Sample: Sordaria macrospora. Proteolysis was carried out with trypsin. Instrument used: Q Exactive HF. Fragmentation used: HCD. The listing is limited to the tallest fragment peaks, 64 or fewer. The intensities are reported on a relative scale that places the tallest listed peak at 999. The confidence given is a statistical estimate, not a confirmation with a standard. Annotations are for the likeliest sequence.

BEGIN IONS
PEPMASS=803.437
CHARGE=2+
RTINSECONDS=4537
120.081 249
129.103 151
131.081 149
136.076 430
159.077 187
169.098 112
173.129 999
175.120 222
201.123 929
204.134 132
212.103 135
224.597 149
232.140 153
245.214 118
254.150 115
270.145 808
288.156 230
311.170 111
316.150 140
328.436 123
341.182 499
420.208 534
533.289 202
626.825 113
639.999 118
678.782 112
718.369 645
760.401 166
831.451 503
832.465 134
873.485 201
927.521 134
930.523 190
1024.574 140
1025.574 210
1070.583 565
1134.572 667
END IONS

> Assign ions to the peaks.
204.134: y2+ +GK, 420.208: y4+ +TD, 533.289: y5+ +L, 718.369: y7+ +NA, 831.451: y8+ +I, 930.523: y9+ +V, 1134.572: y11+ +GM(+15.99), 201.123: b2+ +SL, 288.156: b3+ +S, 129.103: y1-H2O+, 1070.583: y11-CH4SO+, 270.145: b3-H2O+, 341.182: b4-H2O+, 173.129: a2+, 131.081: int. SA-CO, 159.077: int. SA

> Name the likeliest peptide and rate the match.
SLSALGM(+15.99)VINALTDGK, probability 90%

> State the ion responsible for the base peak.
That's a2+ at m/z 173.129, in other words the first 2 residues (SL), charge 1+, minus CO.